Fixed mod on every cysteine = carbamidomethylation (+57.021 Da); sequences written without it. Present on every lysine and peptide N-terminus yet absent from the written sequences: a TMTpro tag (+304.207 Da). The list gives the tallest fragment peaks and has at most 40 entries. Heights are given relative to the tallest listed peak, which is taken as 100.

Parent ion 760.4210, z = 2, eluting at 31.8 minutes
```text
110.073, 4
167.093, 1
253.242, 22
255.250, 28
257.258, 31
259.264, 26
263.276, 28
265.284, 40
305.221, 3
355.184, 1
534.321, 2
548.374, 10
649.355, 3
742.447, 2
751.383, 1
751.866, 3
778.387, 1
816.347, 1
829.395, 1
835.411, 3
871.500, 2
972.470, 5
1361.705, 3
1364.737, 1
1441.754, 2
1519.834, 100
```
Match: TQDEGHPK
Reliability: 90%
Could also be: n/a
Modified residues: only the fixed ones | Calculated mass: 1518.8288 Da | Precursor mass error: -0.9 ppm | Intensity explained: 41% | Backbone bonds with an ion: 5 of 7 | Observed mass: 1518.827 Da | Order taken from the database: T1-Q2, P7-K8
Fragment ions:
548.374: y2
742.447: y4
871.500: y5
534.321: b2
649.355: b3
778.387: b4
835.411: b5
972.470: b6
1519.834: precursor
110.073: imm. H

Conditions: Organism: Cricetulus griseus. The proteins were cleaved with trypsin. Instrument: timsTOF Pro.